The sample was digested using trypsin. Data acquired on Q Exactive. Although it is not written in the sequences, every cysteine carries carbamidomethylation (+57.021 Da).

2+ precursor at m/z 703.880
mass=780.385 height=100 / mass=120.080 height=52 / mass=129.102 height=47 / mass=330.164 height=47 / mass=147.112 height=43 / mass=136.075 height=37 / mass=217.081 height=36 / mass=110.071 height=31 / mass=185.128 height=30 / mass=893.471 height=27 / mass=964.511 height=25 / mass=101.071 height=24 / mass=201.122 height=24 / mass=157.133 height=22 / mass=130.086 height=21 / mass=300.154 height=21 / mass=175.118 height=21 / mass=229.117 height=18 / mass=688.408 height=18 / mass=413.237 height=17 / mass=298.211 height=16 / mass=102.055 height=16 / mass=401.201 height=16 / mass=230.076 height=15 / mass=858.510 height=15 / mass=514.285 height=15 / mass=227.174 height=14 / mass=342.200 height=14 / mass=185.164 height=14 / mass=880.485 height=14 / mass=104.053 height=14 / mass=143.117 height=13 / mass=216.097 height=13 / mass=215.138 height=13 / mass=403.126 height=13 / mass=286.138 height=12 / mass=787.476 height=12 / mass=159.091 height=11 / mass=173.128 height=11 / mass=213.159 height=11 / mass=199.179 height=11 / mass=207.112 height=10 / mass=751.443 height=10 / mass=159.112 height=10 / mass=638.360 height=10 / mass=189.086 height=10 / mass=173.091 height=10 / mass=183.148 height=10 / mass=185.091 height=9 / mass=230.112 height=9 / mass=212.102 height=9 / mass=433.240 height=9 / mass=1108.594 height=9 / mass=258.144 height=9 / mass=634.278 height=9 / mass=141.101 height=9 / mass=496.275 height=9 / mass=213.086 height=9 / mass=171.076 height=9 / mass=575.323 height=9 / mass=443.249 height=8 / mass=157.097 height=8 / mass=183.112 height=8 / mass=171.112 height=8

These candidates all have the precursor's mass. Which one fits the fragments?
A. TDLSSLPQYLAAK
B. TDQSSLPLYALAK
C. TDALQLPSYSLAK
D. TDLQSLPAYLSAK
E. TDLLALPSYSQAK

E: TDLLALPSYSQAK. The number of matched b and y ions is 3 for A, 2 for B, 3 for C, 3 for D and 9 for E.

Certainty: 99%
Fragment assignments:
- 101.071: Q immonium
- 129.102: y1-H2O
- 130.086: y1-NH3
- 136.075: Y immonium
- 147.112: y1
- 189.086: a2
- 201.122: y2-NH3
- 217.081: b2
- 298.211: internal-LLA
- 330.164: b3
- 342.200: internal-DLL
- 413.237: internal-DLLA
- 433.240: y4
- 443.249: b4
- 496.275: b5-H2O
- 514.285: b5
- 634.278: internal-PSYSQA
- 780.385: y7
- 893.471: y8
- 964.511: y9